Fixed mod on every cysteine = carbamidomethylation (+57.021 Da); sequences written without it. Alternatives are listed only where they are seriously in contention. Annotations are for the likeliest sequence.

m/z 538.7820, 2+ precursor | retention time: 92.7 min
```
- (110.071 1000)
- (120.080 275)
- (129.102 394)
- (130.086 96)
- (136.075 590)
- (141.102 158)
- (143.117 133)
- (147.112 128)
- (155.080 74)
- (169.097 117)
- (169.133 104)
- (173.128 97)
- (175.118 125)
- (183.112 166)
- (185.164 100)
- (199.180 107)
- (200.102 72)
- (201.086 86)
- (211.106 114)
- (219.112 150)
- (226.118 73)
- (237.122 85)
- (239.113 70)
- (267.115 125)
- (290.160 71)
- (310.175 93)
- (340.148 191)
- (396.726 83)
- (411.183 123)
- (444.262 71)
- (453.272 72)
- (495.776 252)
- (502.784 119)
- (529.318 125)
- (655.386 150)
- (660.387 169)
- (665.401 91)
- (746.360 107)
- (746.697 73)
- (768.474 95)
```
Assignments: 147.112 (y1 +K), 310.175 (y2 +Y), 169.097 (b2 +PA), 129.102 (y1-H2O), 130.086 (y1-NH3), 141.102 (a2), 136.075 (immonium Y)
Shortlist:
* PAENLIEYK (0.40)

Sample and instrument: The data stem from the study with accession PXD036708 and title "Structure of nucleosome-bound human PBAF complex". The sample was prepared from Homo sapiens. Experimental condition: strain: Expi293F; material: purified recombinant PBAF complex bound to acetylated nucleosome; treatment: DSS cross-linking with ADP-BeF3. enzyme=trypsin. Spectra from Q Exactive, fragmentation method HCD.